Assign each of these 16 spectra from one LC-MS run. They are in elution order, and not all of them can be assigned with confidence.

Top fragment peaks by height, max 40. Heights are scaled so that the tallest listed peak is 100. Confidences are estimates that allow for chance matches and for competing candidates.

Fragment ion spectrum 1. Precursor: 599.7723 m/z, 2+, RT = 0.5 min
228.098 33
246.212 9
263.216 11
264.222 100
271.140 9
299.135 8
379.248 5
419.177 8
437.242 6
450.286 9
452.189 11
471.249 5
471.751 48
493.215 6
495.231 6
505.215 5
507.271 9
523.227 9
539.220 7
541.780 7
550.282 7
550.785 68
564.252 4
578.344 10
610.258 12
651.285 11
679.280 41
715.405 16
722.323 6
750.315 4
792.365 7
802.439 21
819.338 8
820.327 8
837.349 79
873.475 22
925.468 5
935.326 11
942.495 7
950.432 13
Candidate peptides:
  SAS(ph)ASHQADIK(+4) [99%]
Modifications: phosphorylation on S3 and a SILAC label on K11
Chemical formula: C45H72[2H]4N15O21P
Explained intensity: 77%
Bond coverage: 7 of 10
From protein: Delta(14)-sterol reductase LBR (LBR, Q14739)
Protein's organism: Homo sapiens
Assigned peaks: {"b3-H3PO4": 228.098, "y2-H2O": 246.212, "y2": 264.222, "b4-H3PO4": 299.135, "y3": 379.248, "b9-H3PO4++": 419.177, "y8++": 437.242, "y4": 450.286, "internal HQAD": 452.189, "y9-H3PO4++": 471.751, "y10-H3PO4++": 507.271, "b6-H3PO4": 523.227, "p-H3PO4++": 550.785, "y5": 578.344, "b7-H3PO4": 651.285, "y6": 715.405, "b8-H3PO4": 722.323, "y7": 802.439, "b9-H3PO4": 837.349, "y8": 873.475, "b9": 935.326, "y9-H3PO4": 942.495, "b10-H3PO4": 950.432}

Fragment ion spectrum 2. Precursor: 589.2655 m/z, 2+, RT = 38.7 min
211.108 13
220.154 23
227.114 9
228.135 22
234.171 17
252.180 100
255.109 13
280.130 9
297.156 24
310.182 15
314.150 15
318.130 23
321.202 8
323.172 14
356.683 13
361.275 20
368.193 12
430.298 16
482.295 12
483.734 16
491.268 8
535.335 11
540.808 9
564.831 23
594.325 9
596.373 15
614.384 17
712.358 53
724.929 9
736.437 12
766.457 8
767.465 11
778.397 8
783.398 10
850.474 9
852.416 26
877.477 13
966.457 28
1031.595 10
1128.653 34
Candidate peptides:
  INS(ph)APSS(ph)PIK(+4) [95%]
Modifications: phosphorylation on S3, phosphorylation on S7 and a SILAC label on K10
Chemical formula: C44H74[2H]4N12O21P2
Explained intensity: 38%
Bond coverage: 4 of 9
From protein: Transcription factor E2F8 (E2F8, A0AVK6)
Protein's organism: Homo sapiens
Assigned peaks: {"b2-NH3": 211.108, "b2": 228.135, "b3-H3PO4": 297.156, "y6++": 356.683, "y3": 361.275, "b4-H3PO4": 368.193, "y4-H3PO4": 430.298, "y9-H3PO4++": 483.734, "y6-H3PO4": 614.384, "y6": 712.358, "y7": 783.398, "y8-H3PO4": 852.416, "y9-H3PO4": 966.457}

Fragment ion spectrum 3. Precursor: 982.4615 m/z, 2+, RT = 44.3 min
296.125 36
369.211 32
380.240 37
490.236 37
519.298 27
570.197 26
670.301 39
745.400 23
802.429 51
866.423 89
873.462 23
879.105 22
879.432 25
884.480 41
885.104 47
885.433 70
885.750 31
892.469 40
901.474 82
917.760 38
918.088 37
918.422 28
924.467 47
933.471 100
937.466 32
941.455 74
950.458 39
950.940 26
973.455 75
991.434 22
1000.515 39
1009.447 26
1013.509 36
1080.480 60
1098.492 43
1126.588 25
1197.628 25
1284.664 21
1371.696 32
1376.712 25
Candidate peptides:
  EER(+6)S(ph)PQTLAPVGEDAM(ox)K(+4) [85%]
Modifications: a heavy SILAC label on R3, phosphorylation on S4, oxidation on M16 and a SILAC label on K17
Chemical formula: C71[13C]6H125[2H]4N22O33PS
Explained intensity: 45%
Bond coverage: 5 of 16
From protein: Symplekin (SYMPK, Q92797)
Protein's organism: Homo sapiens
Assigned peaks: {"y3": 369.211, "b4-H3PO4": 490.236, "b4-H2O": 570.197, "y6": 670.301, "y8-CH4SO": 802.429, "y8": 866.423, "y9-CH4SO": 873.462, "p-H3PO4++": 933.471, "y9": 937.466, "p-CH4SO++": 950.458, "p-H2O++": 973.455, "b9-H3PO4": 1000.515, "b8-H2O": 1009.447, "b9-H2O": 1080.480, "b9": 1098.492, "y13": 1376.712}

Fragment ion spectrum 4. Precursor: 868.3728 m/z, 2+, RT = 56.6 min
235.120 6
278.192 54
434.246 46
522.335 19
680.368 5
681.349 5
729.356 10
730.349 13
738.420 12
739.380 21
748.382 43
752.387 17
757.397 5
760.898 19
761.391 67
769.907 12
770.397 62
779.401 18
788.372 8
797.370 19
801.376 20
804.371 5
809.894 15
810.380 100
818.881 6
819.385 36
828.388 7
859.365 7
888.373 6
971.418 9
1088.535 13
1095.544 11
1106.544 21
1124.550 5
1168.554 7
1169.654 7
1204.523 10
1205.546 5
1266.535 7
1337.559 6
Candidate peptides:
  R(+6)TTS(ph)PSS(ph)DTDLLDR(+6) [30%]
  R(+6)TTS(ph)PSSDT(ph)DLLDR(+6) [15%]
  R(+6)TTS(ph)PS(ph)SDTDLLDR(+6) [10%]
The peaks do not settle the modification site.
Assigned peaks (first sequence): {"b4-H3PO4": 434.246, "y4": 522.335, "y6": 738.420, "p-H3PO4++": 819.385, "p-H2O++": 859.365, "y10-H3PO4": 1106.544, "y10": 1204.523}

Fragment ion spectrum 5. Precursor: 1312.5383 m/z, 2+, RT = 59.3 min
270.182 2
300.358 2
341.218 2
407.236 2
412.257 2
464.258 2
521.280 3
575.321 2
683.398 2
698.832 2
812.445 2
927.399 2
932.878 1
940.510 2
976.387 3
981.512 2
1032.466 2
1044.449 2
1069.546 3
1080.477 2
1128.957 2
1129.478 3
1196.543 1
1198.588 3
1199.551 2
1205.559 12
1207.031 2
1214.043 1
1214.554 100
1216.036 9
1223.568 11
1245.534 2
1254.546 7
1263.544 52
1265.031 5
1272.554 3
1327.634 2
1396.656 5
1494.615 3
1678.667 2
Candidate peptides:
  GLVAAYSGES(ph)DS(ph)EEEQER(+6)GGPER(+6) [90%]
  GLVAAYS(ph)GESDS(ph)EEEQER(+6)GGPER(+6) [5%]
The peaks do not settle the modification site.
Modifications: phosphorylation on S10, phosphorylation on S12, a heavy SILAC label on R18 and a heavy SILAC label on R23
Chemical formula: C87[13C]12H156N30O49P2
Explained intensity: 37%
Bond coverage: 14 of 22
From protein: RNA-binding protein 10 (RBM10, P98175)
Protein's organism: Homo sapiens
Assigned peaks (first sequence): {"b3": 270.182, "b4": 341.218, "y3": 407.236, "b5": 412.257, "y4": 464.258, "y5": 521.280, "b6": 575.321, "y6": 683.398, "y12-H3PO4++": 698.832, "y7": 812.445, "y16-H3PO4++": 932.878, "y8": 940.510, "y17-H3PO4++": 976.387, "b11-H3PO4": 1032.466, "y9": 1069.546, "y20-H3PO4++": 1128.957, "y10": 1198.588, "p-H3PO4++": 1263.544, "y11": 1327.634, "y12-H3PO4": 1396.656, "y12": 1494.615, "y14-H3PO4": 1678.667}

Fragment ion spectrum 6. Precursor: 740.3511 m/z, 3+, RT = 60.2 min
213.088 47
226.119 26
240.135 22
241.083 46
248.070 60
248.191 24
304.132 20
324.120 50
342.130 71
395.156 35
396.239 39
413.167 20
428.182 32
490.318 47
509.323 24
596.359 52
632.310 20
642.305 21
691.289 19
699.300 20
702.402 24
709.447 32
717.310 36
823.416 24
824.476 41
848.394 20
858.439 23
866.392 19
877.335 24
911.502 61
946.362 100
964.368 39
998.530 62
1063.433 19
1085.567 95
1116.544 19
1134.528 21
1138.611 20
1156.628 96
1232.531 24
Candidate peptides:
  K(+4)GSSS(ph)SVC(cam)SVASSSDISLGSTK(+4) [35%]
  K(+4)GSS(ph)SSVC(cam)SVASSSDISLGSTK(+4) [30%]
  K(+4)GS(ph)SSSVC(cam)SVASSSDISLGSTK(+4) [30%]
  K(+4)GSSSS(ph)VC(cam)SVASSSDISLGSTK(+4) [5%]
The peaks do not settle the modification site.
From protein: E3 ubiquitin-protein ligase HECTD1 (HECTD1, Q9ULT8)
Protein's organism: Homo sapiens
Assigned peaks (first sequence): {"internal C(cam)S": 248.070, "y4": 396.239, "y5": 509.323, "y6": 596.359, "b7-H2O": 699.300, "y7": 709.447, "b7": 717.310, "y8": 824.476, "b9-H3PO4": 866.392, "b8": 877.335, "y9": 911.502, "b9-H2O": 946.362, "b9": 964.368, "y10": 998.530, "b10": 1063.433, "y11": 1085.567, "y12-H2O": 1138.611}

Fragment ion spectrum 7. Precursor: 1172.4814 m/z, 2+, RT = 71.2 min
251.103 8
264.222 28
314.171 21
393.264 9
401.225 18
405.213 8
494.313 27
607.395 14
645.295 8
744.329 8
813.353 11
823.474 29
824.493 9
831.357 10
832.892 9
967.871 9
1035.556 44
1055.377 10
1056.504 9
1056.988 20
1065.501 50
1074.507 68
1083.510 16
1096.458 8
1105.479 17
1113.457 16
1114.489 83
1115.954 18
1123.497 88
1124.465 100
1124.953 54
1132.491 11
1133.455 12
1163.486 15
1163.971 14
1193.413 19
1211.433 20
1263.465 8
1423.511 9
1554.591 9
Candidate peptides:
  DTYSDR(+6)SGS(ph)SS(ph)PDSEITELK(+4) [50%]
  DTYSDR(+6)S(ph)GSSS(ph)PDSEITELK(+4) [35%]
The peaks do not settle the modification site.
From protein: CTP synthase 1 (CTPS1, P17812)
Protein's organism: Homo sapiens
Assigned peaks (first sequence): {"y2": 264.222, "y3": 393.264, "y4": 494.313, "y5": 607.395, "y11++": 645.295, "b6": 744.329, "b7-H2O": 813.353, "y7": 823.474, "b7": 831.357, "y15-H3PO4++": 832.892, "y9": 1035.556, "b9": 1055.377, "p-H3PO4++": 1123.497, "p-H2O++": 1163.486, "p-NH3++": 1163.971, "b11-H3PO4": 1211.433, "b13-H3PO4": 1423.511}

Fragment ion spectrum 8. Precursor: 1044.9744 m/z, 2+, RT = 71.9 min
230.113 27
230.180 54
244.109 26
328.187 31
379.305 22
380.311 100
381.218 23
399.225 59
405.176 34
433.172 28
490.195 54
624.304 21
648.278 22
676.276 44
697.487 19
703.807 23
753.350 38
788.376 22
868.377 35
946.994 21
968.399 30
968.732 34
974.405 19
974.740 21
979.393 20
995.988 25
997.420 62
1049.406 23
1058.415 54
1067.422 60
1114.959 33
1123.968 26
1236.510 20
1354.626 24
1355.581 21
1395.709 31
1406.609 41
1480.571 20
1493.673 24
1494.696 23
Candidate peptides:
  VVEAVNSDS(ph)DS(ph)EFGIPK(+4)K(+4) [45%]
  VVEAVNS(ph)DSDS(ph)EFGIPK(+4)K(+4) [20%]
  VVEAVNS(ph)DS(ph)DSEFGIPK(+4)K(+4) [15%]
The peaks do not settle the modification site.
Assigned peaks (first sequence): {"b3": 328.187, "y3": 380.311, "b4-H2O": 381.218, "b4": 399.225, "y6": 697.487, "p-H3PO4++": 995.988, "y13-H3PO4": 1493.673}

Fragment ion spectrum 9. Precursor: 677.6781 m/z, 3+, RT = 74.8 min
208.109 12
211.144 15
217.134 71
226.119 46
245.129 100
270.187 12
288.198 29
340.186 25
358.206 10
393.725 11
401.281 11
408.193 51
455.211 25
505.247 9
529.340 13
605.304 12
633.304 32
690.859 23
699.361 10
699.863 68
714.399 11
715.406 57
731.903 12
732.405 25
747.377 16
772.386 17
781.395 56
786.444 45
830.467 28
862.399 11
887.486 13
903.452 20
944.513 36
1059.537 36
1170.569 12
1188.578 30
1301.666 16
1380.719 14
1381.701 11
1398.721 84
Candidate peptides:
  LLQDYPIT(ph)DVC(cam)QILQK(+4) [40%]
Assigned peaks: {"y11-H2O++": 690.859, "y11++": 699.863, "y12-H3PO4++": 732.405, "y12-H2O++": 772.386, "y12++": 781.395, "y9-H2O": 1170.569, "y9": 1188.578, "y10": 1301.666, "y11-H2O": 1380.719, "y11-NH3": 1381.701, "y11": 1398.721}

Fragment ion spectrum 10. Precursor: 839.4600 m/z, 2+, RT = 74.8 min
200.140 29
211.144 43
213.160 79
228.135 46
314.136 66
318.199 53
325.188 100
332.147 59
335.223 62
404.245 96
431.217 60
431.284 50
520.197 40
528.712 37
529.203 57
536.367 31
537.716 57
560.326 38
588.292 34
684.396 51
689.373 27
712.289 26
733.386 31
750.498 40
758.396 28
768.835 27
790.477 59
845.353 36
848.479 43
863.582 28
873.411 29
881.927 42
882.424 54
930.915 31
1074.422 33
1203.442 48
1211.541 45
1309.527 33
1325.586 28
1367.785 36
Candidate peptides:
  LVFDNQLTIK(+4)S(ph)PSK(+4) [85%]
Modifications: a SILAC label on K10, phosphorylation on S11 and a SILAC label on K14
Chemical formula: C72H113[2H]8N18O25P
Explained intensity: 34%
Bond coverage: 3 of 13
From protein: Cell division control protein 6 homolog (CDC6, Q99741)
Protein's organism: Homo sapiens
Assigned peaks: {"b2": 213.160, "y3-NH3": 318.199, "y3": 335.223, "y4-H3PO4": 404.245, "y5-H3PO4": 536.367, "y12-H3PO4++": 684.396, "y12++": 733.386, "y7-H3PO4": 750.498, "p-H3PO4++": 790.477, "y7": 848.479, "y8-H3PO4": 863.582, "y12-H3PO4": 1367.785}

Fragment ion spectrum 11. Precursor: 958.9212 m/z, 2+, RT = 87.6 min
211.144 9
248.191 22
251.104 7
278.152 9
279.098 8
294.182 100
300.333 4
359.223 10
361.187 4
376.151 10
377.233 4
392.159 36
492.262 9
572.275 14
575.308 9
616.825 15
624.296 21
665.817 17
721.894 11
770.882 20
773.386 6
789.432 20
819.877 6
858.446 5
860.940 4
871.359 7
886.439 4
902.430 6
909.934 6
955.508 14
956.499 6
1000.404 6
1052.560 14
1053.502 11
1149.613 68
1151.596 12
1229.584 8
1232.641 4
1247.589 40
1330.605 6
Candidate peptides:
  DYPLT(ph)PPPS(ph)PTVDEPK(+4) [99%]
Modifications: phosphorylation on T5, phosphorylation on S9 and a SILAC label on K16
Chemical formula: C80H119[2H]4N17O33P2
Explained intensity: 64%
Bond coverage: 7 of 15
From protein: Intermembrane lipid transfer protein VPS13D (VPS13D, Q5THJ4)
Protein's organism: Homo sapiens
Assigned peaks: {"internal PL": 211.144, "y2": 248.191, "a2": 251.104, "b2": 279.098, "y3-H2O": 359.223, "b3": 376.151, "y3": 377.233, "internal PLT(ph)": 392.159, "y4": 492.262, "b5-H3PO4": 572.275, "y11-H3PO4++": 575.308, "y11++": 624.296, "y12-H3PO4++": 665.817, "y14-H3PO4++": 770.882, "y7": 789.432, "y14++": 819.877, "y8-H3PO4": 858.446, "p-H3PO4++": 909.934, "y9-H3PO4": 955.508, "y10-H3PO4": 1052.560, "y11-H3PO4": 1149.613, "y11-H2O": 1229.584, "y11": 1247.589}

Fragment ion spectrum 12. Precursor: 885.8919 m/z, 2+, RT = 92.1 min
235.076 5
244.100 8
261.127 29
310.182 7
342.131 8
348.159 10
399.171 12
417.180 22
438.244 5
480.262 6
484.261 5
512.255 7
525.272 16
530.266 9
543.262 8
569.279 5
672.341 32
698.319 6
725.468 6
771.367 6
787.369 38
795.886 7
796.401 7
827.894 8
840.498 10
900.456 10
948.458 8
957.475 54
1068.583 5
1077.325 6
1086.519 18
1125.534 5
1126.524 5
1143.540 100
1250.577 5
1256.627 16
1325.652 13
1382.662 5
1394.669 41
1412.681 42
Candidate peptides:
  IM(ox)SS(ph)IGEGIDFSQER(+6) [98%]
Modifications: oxidation on M2, phosphorylation on S4 and a heavy SILAC label on R15
Chemical formula: C64[13C]6H114N19O30PS
Explained intensity: 70%
Bond coverage: 12 of 14
From protein: Ankyrin repeat and SAM domain-containing protein 1A (ANKS1A, Q92625)
Protein's organism: Homo sapiens
Assigned peaks: {"internal M(ox)S": 235.076, "b2": 261.127, "y2": 310.182, "b3": 348.159, "b4-H3PO4": 417.180, "y3": 438.244, "y4": 525.272, "b5-H3PO4": 530.266, "y5": 672.341, "y6": 787.369, "y7": 900.456, "y8": 957.475, "y9": 1086.519, "y10-H2O": 1125.534, "y10": 1143.540, "y11": 1256.627, "y12-H3PO4": 1325.652, "y13-H3PO4": 1412.681}

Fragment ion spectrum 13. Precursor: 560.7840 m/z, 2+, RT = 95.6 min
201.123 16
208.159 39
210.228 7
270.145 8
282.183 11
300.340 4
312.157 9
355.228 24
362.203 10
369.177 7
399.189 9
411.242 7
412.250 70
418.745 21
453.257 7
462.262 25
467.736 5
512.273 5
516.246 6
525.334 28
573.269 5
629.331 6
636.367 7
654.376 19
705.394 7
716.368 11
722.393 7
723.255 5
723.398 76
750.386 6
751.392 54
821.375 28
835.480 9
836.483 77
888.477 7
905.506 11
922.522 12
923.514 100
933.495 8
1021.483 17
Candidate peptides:
  VSLS(ph)EIGFGK(+4) [99%]
Modifications: phosphorylation on S4 and a SILAC label on K10
Chemical formula: C47H74[2H]4N11O18P
Explained intensity: 72%
Bond coverage: 8 of 9
From protein: Cyclin-dependent kinase 16 (CDK16, Q00536)
Protein's organism: Homo sapiens
Assigned peaks: {"internal SL": 201.123, "y2": 208.159, "b3-H2O": 282.183, "y3": 355.228, "y7-H3PO4++": 362.203, "y4": 412.250, "y8-H3PO4++": 418.745, "y9-H3PO4++": 462.262, "y8++": 467.736, "y5": 525.334, "y6-H2O": 636.367, "y6": 654.376, "y7-H3PO4": 723.398, "y7": 821.375, "y8-H3PO4": 836.483, "y9-H3PO4": 923.514, "y9": 1021.483}

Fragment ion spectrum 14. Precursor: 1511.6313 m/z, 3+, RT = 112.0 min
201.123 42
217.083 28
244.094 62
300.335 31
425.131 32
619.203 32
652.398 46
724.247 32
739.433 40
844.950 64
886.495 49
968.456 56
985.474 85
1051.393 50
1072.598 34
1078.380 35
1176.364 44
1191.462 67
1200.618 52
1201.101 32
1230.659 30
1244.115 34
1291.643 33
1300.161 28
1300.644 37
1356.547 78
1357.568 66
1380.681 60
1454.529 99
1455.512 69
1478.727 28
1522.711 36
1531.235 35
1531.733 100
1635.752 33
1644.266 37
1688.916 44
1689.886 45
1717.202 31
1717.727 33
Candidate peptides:
  SLLQENNWPPHR(+6)PIPEYGTYSLC(cam)SSQS(ph)SS(ph)PTEMDENES [25%]
  SLLQENNWPPHR(+6)PIPEYGTYSLC(cam)SSQSS(ph)S(ph)PTEMDENES [15%]
  SLLQENNWPPHR(+6)PIPEYGTYSLC(cam)SSQS(ph)S(ph)SPTEMDENES [5%]
The peaks do not settle the modification site.
Assigned peaks (first sequence): {"b2": 201.123, "y2-H2O": 217.083, "y6": 724.247, "b14++": 844.950, "b8-NH3": 968.456, "b8": 985.474, "y9": 1051.393, "b22-NH3++": 1291.643, "b22++": 1300.161, "b26-NH3++": 1522.711, "b26++": 1531.235, "b26++ iso1": 1531.733, "b14": 1688.916}

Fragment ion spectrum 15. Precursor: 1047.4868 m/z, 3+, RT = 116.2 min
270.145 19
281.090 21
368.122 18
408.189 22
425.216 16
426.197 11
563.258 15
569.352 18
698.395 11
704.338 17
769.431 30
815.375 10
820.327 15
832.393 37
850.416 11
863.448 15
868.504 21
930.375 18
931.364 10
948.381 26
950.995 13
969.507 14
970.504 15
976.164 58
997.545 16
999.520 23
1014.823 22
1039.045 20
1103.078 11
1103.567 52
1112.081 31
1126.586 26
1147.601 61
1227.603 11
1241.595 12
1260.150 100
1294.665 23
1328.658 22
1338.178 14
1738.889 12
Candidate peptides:
  S(ph)LSSS(ph)PQAQPPR(+6)PAELSDEEVAELFQR(+6) [85%]
  SLS(ph)SS(ph)PQAQPPR(+6)PAELSDEEVAELFQR(+6) [10%]
The peaks do not settle the modification site.
Modifications: phosphorylation on S1, phosphorylation on S5, a heavy SILAC label on R12 and a heavy SILAC label on R27
Chemical formula: C115[13C]12H204N36O52P2
Explained intensity: 69%
Bond coverage: 14 of 26
From protein: GRIP1-associated protein 1 (GRIPAP1, Q4V328)
Protein's organism: Homo sapiens
Assigned peaks (first sequence): {"b3-H3PO4": 270.145, "b2": 281.090, "b3": 368.122, "internal PQAQ": 425.216, "y4": 569.352, "y5": 698.395, "y6": 769.431, "b8-H3PO4": 820.327, "y7": 868.504, "b9-H3PO4": 948.381, "y16++": 950.995, "y8": 997.545, "y17++": 999.520, "p-H3PO4+++": 1014.823, "y18-H2O++": 1039.045, "y19-H2O++": 1103.078, "y19-NH3++": 1103.567, "y19++": 1112.081, "y9": 1126.586, "y20++": 1147.601, "y22++": 1260.150, "y23-H3PO4++": 1294.665, "y11": 1328.658, "y24-H3PO4++": 1338.178}

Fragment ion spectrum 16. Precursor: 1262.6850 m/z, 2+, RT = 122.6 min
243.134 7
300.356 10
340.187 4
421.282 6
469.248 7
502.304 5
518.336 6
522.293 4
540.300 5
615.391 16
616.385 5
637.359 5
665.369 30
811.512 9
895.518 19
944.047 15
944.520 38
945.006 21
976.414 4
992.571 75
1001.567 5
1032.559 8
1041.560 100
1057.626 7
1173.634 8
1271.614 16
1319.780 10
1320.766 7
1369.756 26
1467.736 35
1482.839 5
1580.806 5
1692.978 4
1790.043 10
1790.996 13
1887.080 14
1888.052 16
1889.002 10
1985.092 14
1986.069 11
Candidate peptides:
  LELSPPPPLLPVPVVSGS(ph)PVGSSGR(+6) [50%]
  LELSPPPPLLPVPVVS(ph)GSPVGSSGR(+6) [35%]
The peaks do not settle the modification site.
From protein: Isoform 2 of Solute carrier family 35 member B1 (SLC35B1, P78383-2)
Protein's organism: Homo sapiens
Assigned peaks (first sequence): {"b2": 243.134, "internal PPLL": 421.282, "y5": 469.248, "internal PPPPL": 502.304, "internal PPPLL": 518.336, "b5-H2O": 522.293, "b5": 540.300, "internal PPPPLL": 615.391, "b6": 637.359, "y7": 665.369, "y19-H3PO4++": 895.518, "y20-H3PO4++": 944.047, "y19++": 944.520, "y10": 976.414, "y21-H3PO4++": 992.571, "y21-H2O++": 1032.559, "y21++": 1041.560, "b10": 1057.626, "y13-H3PO4": 1173.634, "y13": 1271.614, "y15-H3PO4": 1369.756, "y15": 1467.736, "y16-H3PO4": 1482.839, "y16": 1580.806, "b17": 1692.978, "y19-H3PO4": 1790.043, "y20-H3PO4": 1887.080, "y20": 1985.092}

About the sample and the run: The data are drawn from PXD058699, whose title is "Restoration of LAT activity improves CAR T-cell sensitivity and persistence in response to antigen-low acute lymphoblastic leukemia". Source species: Homo sapiens. Protease used: trypsin. Which instrument and fragmentation? Q Exactive HF-X and HCD.